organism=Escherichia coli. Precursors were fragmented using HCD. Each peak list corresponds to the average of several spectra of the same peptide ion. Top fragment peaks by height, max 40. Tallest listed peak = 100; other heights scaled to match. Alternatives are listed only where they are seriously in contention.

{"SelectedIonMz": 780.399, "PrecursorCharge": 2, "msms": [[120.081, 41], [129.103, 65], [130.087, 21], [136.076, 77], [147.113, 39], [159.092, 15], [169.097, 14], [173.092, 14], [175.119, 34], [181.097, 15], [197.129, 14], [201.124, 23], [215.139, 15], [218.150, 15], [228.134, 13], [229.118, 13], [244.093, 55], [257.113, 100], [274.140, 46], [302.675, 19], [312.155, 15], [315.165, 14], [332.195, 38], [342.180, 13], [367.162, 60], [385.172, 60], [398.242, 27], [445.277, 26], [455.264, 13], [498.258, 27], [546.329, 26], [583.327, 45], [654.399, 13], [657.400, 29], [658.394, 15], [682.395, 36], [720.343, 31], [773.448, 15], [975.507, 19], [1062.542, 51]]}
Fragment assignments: 129.103 (y1-H2O), 130.087 (y1-NH3), 147.113 (y1), 197.129 (int(TL-H2O)), 201.124 (y2-NH3), 215.139 (int(TL)), 218.150 (y2), 228.134 (int(VQ)), 229.118 (a2), 244.093 (int(DQ)), 257.113 (b2), 315.165 (y3-NH3), 332.195 (y3), 367.162 (b3-H2O), 385.172 (b3), 445.277 (y4), 498.258 (b4), 546.329 (y5), 773.448 (y7), 975.507 (y9), 1062.542 (y10)
Putative IDs:
1. (+27.99)-IDQLSSDVQTLNAK (high)
Chemical formula: C65H110N18O26 | Explained intensity: 58% | From protein: Major outer membrane lipoprotein Lpp (lpp, P69776) | Residues: 27-40 | Species: Escherichia coli | Residues the ladder does not order: I1-D2, S6-D7, V8-Q9